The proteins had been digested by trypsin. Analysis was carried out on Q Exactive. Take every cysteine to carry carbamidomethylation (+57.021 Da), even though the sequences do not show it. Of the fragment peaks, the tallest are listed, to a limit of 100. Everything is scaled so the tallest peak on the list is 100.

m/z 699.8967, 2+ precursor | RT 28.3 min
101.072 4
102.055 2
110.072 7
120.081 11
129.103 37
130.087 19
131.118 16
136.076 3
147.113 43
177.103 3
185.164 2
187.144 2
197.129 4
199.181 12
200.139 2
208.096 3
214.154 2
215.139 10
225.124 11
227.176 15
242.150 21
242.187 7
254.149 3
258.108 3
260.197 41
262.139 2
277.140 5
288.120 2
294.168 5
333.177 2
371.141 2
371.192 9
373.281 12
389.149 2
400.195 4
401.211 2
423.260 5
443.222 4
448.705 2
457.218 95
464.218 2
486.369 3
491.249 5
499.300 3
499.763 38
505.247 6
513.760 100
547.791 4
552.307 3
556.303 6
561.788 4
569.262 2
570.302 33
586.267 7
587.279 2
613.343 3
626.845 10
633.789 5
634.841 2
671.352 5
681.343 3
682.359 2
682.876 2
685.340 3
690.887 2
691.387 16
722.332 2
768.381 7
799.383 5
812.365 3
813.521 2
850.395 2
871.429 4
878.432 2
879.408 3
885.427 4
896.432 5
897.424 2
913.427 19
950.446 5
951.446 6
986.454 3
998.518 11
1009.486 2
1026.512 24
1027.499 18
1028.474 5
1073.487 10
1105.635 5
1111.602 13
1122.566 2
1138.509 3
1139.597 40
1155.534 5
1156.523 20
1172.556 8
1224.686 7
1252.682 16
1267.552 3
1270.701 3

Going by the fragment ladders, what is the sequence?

A precursor at m/z 699.8967 with charge 2+ means a neutral mass of 1397.779 Da.

y-ion series, C-terminus onward, starting at 19.018 (water plus a proton):
y1 147.113: +128.095 = K
y2 260.197: +113.084 = L/I
y3 373.281: +113.084 = L/I
y4 486.369: +113.088 = L/I
y? 813.521: +327.152 = a stretch that the mass alone does not identify
y? 1105.635: +292.114 = perhaps E + Y (order unknown)
From: last y ion; to: whole peptide (MH+); difference: 293.15 = perhaps H + R (order unknown)

Start at 1.007 (a proton) and follow the b series from the N-terminus:
b2 294.168: +293.161 = perhaps H + R (order unknown)
b? 685.340: +391.172 = a stretch that the mass alone does not identify
b? 799.383: +114.043 = N
b? 913.427: +114.044 = N
b? 1026.512: +113.085 = L/I
b? 1139.597: +113.085 = L/I
b? 1252.682: +113.085 = L/I
Gap from the last b ion to MH+ - H2O: 128.09 = K

Across the two ladders, b 685.340 to the complement of y 813.521: 99.07 = V

What the steps support is (293.161 Da)(292.114 Da)VNNLLLK; they leave the rest open. Leu and Ile weigh the same, so both are written L.

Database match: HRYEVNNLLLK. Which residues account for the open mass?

293.161 Da is HR, whose residues add up to 293.160.
292.114 Da is YE, whose residues add up to 292.106.
Its calculated mass is 1397.778 Da, and the precursor gives 1397.779.

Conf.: very high
Matched peaks: 147.113 = y1, 260.197 = y2, 373.281 = y3, 486.369 = y4, 813.521 = y7, 1105.635 = y9, 294.168 = b2, 685.340 = b5, 799.383 = b6, 400.195 = b6^2+, 913.427 = b7, 1026.512 = b8, 513.760 = b8^2+, 1139.597 = b9, 570.302 = b9^2+, 1252.682 = b10, 626.845 = b10^2+, 129.103 = y1-H2O, 130.087 = y1-NH3, 242.187 = y2-H2O, 277.140 = b2-NH3, 448.705 = b7-NH3^2+, 1009.486 = b8-NH3, 505.247 = b8-NH3^2+, 1122.566 = b9-NH3, 561.788 = b9-NH3^2+, 885.427 = a7, 998.518 = a8, 1111.602 = a9, 1224.686 = a10, 690.887 = precursor-H2O^2+, 691.387 = precursor-NH3^2+, 102.055 = imm E, 110.072 = imm H, 136.076 = imm Y, 1027.499 = b8 isotope
Probable co-eluting peptide: ILVSDEENPNLR [z=2] - 227.176 = b2, 499.300 = y4, 613.343 = y5, 871.429 = y7, 986.454 = y8, 1073.487 = y9, 1172.556 = y10